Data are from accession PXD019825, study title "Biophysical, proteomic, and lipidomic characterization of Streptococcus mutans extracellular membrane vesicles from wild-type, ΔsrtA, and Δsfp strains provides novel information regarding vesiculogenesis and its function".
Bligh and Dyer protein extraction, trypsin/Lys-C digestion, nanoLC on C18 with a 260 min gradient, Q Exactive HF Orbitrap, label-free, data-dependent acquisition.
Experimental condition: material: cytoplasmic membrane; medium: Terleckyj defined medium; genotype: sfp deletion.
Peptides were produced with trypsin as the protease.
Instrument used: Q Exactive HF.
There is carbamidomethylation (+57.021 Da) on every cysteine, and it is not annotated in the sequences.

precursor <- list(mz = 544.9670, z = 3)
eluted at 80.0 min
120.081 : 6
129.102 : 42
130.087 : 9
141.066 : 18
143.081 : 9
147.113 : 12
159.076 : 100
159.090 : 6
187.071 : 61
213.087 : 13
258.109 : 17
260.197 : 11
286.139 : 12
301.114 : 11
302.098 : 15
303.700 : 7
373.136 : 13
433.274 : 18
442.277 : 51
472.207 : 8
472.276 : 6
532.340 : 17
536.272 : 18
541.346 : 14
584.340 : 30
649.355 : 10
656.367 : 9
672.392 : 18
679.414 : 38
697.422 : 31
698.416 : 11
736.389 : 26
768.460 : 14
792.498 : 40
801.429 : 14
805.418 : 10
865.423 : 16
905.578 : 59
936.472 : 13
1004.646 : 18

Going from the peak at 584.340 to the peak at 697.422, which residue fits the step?
The peaks are 113.082 apart, matching leucine or isoleucine (L/I) with residue mass 113.084.

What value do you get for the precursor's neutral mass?
Subtract 1.00728 from the m/z and multiply the result by 3: 1631.879 Da.

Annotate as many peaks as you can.
y1-H2O at 129.102, y1-NH3 at 130.087, y1 at 147.113, y2 at 260.197, internal DGL at 286.139, y4-CH4SO at 472.276, y4 at 536.272, b6 at 584.340, y5 at 649.355, y6-CH4SO at 672.392, b7-H2O at 679.414, b7 at 697.422, y6 at 736.389, b8 at 768.460, y7-CH4SO at 801.429, y7 at 865.423, y8 at 936.472

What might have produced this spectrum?
KAIVDGLAESIM[+15.9949]ELK - confident, 99%
Probably mixed in: KWYIVDATDVPLGR, charge 3, m/z 544.96; its peaks: y4 at 442.277, y5 at 541.346, y6 at 656.367, b6 at 805.418